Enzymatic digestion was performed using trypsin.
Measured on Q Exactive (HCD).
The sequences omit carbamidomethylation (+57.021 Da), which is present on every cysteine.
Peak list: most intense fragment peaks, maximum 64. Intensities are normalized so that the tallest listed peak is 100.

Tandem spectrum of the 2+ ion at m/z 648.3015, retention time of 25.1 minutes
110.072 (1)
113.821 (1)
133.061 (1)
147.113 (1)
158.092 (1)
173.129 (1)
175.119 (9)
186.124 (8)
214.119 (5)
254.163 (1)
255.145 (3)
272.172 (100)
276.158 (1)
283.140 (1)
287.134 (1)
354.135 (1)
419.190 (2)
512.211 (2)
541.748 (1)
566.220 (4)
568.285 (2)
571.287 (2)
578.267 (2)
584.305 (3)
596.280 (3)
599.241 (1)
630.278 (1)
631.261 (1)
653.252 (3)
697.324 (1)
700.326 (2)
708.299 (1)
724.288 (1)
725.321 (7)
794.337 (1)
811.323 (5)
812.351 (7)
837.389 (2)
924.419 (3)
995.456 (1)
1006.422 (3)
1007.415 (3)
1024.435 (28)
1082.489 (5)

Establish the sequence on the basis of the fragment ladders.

The neutral mass of the precursor (m/z 648.3015, 2+) is 1294.588 Da.

The y series is read from the C-terminus and starts from water plus a proton (19.018):
y1 175.119: +156.101 = R
y2 272.172: +97.053 = P
y 571.287: +299.115 = a gap of unknown composition
y 700.326: +129.039 = E
y 837.389: +137.063 = H
y 924.419: +87.030 = S
y 995.456: +71.037 = A
y 1082.489: +87.033 = S
Spacing between the final y ion and MH+: 213.11 = tentatively G + R, or N + V, order unknown

We read the b series from the N-terminus, starting from a proton (1.007):
b2 214.119: +213.112 = tentatively G + R, or N + V, order unknown
b 596.280: +382.161 = a gap of unknown composition
b 725.321: +129.041 = E
b 812.351: +87.030 = S
b 1024.435: +212.084 = tentatively D + P, order unknown
The last b ion falls 253.15 short of MH+ minus water, which corresponds to tentatively P + R, order unknown

Combined: {213.112}SASHES{212.084}PR. These steps give only the mass of each gap.

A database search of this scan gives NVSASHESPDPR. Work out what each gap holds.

The gap of 213.112 is NV, calculated 213.111.
The gap of 212.084 is PD, calculated 212.080.
Peptide mass: 1294.590 Da (calculated).

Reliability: near certain
Ion assignments:
110.072 imm H
158.092 y(1)-NH3
175.119 y(1)
186.124 a(2)
214.119 b(2)
254.163 y(2)-H2O
255.145 y(2)-NH3
272.172 y(2)
283.140 b(3)-H2O
541.748 y(10)^2
568.285 a(6)
571.287 y(5)
578.267 b(6)-H2O
596.280 b(6)
697.324 a(7)
700.326 y(6)
708.299 b(7)-NH3
725.321 b(7)
794.337 b(8)-H2O
812.351 b(8)
837.389 y(7)
924.419 y(8)
995.456 y(9)
1006.422 b(10)-H2O
1007.415 b(10)-NH3
1024.435 b(10)
1082.489 y(10)